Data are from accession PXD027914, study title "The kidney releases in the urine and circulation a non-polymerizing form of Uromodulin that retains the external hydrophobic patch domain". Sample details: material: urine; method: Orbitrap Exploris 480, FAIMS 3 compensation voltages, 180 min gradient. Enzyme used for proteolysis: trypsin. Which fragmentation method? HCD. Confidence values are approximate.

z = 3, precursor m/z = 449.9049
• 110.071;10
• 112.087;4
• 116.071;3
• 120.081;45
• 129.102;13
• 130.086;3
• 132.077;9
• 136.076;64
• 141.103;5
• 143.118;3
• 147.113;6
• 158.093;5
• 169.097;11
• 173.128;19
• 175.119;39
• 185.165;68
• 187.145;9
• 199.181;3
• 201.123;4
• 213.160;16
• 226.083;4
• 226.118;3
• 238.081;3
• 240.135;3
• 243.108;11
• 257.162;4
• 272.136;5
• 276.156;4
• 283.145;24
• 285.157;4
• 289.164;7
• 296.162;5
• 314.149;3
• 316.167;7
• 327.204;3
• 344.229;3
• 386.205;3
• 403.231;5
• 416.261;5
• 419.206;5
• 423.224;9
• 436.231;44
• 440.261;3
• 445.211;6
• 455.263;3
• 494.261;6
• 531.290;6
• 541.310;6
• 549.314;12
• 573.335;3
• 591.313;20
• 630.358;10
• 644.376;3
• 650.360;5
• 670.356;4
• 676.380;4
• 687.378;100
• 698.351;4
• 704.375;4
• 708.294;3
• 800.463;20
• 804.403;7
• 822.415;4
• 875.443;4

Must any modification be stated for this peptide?
No modification to report.

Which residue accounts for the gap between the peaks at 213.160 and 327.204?
Difference 114.044, in line with asparagine (N) (residue mass 114.043).

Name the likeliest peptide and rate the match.
VINQAGDTIFNR
Match confidence: 0.99

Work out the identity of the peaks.
y1: 175.119
y2: 289.164
y3: 436.231
y4: 549.314
y5: 650.360
y7: 822.415
b2: 213.160
b3: 327.204
b4: 455.263
b7: 698.351
y1-NH3: 158.093
y2-NH3: 272.136
y3-NH3: 419.206
y7-H2O: 804.403
y8-H2O: 875.443
a2: 185.165
a7: 670.356
int. NQA: 314.149
imm(R-NH3): 112.087
imm(F): 120.081

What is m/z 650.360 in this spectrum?
The signal at m/z 650.360 is annotated y5: the last 5 residues (TIFNR), charge 1+.

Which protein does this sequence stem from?
Beta-1,4-galactosyltransferase 1 (B4GALT1, P15291), residues 213 to 224.

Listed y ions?
y1, y2, y3, y4, y5 and y7.

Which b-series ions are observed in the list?
b2, b3, b4 and b7.